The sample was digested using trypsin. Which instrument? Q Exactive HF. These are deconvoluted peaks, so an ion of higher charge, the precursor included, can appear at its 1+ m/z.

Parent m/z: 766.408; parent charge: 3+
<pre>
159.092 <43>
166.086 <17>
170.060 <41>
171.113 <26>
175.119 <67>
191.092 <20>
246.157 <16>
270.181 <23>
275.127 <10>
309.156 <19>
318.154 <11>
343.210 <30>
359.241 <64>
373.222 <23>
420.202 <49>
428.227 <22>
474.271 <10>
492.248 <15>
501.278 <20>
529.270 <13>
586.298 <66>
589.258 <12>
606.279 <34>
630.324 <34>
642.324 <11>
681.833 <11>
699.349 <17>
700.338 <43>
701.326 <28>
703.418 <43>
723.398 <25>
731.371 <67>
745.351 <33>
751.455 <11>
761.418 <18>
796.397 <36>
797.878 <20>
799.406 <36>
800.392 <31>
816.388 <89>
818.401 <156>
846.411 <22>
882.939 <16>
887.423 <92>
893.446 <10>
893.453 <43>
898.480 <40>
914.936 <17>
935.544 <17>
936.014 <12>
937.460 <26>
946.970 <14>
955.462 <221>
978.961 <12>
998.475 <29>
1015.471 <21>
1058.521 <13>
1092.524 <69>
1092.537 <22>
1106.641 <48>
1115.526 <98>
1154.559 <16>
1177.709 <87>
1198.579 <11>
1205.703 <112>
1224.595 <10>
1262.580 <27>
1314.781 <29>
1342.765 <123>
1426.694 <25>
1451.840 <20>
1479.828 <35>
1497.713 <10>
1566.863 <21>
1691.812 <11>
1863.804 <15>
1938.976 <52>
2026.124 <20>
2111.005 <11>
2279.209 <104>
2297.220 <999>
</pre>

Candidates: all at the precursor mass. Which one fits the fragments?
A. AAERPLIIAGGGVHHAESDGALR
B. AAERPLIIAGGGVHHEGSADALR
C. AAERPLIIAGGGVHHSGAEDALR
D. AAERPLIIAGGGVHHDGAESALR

Select C (AAERPLIIAGGGVHHSGAEDALR). Count of matched b and y ions: 14 for A, 15 for B, 17 for C and 14 for D.

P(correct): 99%
Marked peaks: 175.119 (y1), 359.241 (y3), 428.227 (b4), 474.271 (y4), 681.833 (y14²⁺), 731.371 (y7), 751.455 (b7), 800.392 (y8-H2O), 818.401 (y8), 937.460 (y9-H2O), 955.462 (y9), 1092.524 (y10), 1106.641 (b12), 1177.709 (a13), 1205.703 (b13), 1342.765 (b14), 1479.828 (b15), 1566.863 (b16), 1938.976 (b20), 2026.124 (y20), 2297.220 (parent)